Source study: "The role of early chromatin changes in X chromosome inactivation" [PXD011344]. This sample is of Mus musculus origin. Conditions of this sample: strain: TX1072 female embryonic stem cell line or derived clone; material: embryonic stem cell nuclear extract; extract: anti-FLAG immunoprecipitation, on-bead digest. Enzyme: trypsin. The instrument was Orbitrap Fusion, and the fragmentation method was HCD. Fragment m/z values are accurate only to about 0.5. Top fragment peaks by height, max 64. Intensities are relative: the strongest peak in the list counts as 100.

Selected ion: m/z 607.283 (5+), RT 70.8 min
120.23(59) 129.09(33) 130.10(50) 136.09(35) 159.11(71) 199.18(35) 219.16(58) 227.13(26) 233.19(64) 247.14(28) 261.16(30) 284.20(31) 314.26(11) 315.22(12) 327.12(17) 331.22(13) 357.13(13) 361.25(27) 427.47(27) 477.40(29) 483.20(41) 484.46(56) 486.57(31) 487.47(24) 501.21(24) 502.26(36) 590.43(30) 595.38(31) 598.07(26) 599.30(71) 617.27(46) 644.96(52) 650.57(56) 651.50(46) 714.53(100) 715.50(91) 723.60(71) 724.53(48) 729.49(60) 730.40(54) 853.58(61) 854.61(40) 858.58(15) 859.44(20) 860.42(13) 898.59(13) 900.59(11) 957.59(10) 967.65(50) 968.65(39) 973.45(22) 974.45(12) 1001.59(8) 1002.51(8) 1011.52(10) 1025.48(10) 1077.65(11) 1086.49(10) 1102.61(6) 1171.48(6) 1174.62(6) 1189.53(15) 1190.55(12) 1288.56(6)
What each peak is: 284.20 [y2] | 502.26 [y4] | 617.27 [y5] | 859.44 [y7] | 973.45 [y8] | 1102.61 [y9] | 1189.53 [y10] | 595.38 [y10(2+)] | 723.60 [y12(2+)] | 261.16 [b2] | 898.59 [b7] | 1174.62 [b9] | 1288.56 [b10] | 644.96 [b10(2+)] | 858.58 [b13(2+)] | 129.09 [y1-H2O] | 1171.48 [y10-H2O] | 233.19 [a2] | 361.25 [a3] | 120.23 [Imm-F] | 159.11 [Imm-W] | 860.42 [y7 13C] | 974.45 [y8 13C] | 1190.55 [y10 13C]
Putative peptide: FLQDHKEFENWLQQSENELDSMHK, probability 99%
Intensity explained: 34%
Backbone bonds with an ion: 13 of 23
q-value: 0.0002
Protein match: Microtubule-actin cross-linking factor 1, isoforms 1/2/3/4 (Macf1, Q9QXZ0)
Protein positions: 3849-3872
Observed mass: 3031.379 Da